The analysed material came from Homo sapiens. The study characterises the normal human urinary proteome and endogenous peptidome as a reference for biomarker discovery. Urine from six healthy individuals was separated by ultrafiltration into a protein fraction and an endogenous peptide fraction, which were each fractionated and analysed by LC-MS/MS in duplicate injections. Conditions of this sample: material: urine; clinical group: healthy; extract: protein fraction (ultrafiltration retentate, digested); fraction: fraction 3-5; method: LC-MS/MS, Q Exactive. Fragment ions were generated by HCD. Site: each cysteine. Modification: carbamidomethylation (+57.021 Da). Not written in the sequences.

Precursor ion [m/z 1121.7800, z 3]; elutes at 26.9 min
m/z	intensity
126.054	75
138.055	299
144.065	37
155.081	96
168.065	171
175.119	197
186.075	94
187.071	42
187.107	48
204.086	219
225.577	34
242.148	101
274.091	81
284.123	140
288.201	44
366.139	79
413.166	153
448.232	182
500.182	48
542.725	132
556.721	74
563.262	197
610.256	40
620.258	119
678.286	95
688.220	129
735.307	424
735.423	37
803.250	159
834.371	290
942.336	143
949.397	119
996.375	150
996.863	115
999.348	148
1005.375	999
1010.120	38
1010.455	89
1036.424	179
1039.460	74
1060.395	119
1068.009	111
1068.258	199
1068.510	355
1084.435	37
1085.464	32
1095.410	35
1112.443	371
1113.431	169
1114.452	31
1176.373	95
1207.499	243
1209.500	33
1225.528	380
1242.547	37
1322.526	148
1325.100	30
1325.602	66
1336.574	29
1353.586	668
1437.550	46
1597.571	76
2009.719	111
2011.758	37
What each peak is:
175.119: y1 +R
288.201: y2 +I
448.232: y3 +C
563.262: y4 +D
678.286: y5 +D
735.307: y6 +G
834.371: y7 +V
949.397: y8 +D
1036.424: y9 +S
1207.499: y11 +GN
1322.526: y12 +D
1437.550: y13 +D
1597.571: y14 +C
2009.719: y18
1005.375: y18^2
187.071: b2 +AD
610.256: b6
942.336: b9 +CGD
999.348: b10 +G
500.182: b10^2
1112.443: b11 +L
556.721: b11^2
1225.528: b12 +L
1353.586: b13 +Q
996.375: y18-H2O^2
996.863: y18-NH3^2
1060.395: y19-H2O^2
1095.410: b11-NH3
1336.574: b13-NH3
155.081: int(PG)
242.148: int(LQ)
284.123: int(PGE)
413.166: int(PGEE)
688.220: int(PGEECD)
Potential peptides:
1) ADQHGTCGDGLLQPGEECDDGNSDVGDDCIR with an M+1 precursor (fairly high, 90%)
PTMs: only the fixed ones; Backbone bonds with an ion: 20 of 30; Protein: Acetylcholinesterase collagenic tail peptide (COLQ, Q9Y215); Residues: 369-399; Organism: Homo sapiens; Order taken from the database: A1-D2, Q3-T6, C7-D9, P14-E17, G21-N22